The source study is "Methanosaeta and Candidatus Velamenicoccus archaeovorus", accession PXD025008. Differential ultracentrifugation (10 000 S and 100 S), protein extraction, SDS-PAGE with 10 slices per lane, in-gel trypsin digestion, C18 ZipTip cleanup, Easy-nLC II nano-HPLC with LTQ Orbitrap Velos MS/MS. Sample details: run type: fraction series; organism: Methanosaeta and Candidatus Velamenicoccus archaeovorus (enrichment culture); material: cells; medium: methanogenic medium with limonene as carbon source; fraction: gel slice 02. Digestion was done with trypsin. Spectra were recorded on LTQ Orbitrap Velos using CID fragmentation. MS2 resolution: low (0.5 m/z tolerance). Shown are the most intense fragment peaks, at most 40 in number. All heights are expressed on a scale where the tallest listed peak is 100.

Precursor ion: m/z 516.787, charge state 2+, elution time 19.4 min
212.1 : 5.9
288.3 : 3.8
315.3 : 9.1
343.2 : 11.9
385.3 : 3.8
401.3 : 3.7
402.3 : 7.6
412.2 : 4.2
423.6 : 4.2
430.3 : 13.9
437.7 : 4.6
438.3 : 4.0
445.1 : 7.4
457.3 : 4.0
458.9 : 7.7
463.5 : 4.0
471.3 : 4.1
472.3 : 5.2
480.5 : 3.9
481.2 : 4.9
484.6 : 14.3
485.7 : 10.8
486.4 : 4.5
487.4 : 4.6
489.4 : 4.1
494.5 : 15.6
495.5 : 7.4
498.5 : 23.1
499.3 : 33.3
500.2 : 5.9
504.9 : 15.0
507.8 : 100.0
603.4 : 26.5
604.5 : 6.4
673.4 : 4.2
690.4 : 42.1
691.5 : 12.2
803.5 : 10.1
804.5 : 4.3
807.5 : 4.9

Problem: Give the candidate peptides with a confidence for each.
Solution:
* GTAISGTGQLK (prob. 99%)

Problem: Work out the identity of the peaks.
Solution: 603.4 y6, 690.4 y7, 803.5 y8, 343.2 b4, 430.3 b5, 487.4 b6, 673.4 y7-NH3, 212.1 b3-H2O, 412.2 b5-H2O, 315.3 a4, 507.8 precursor-H2O++, 604.5 y6 iso1, 691.5 y7 iso1, 804.5 y8 iso1

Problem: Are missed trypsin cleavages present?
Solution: Missed sites: 0.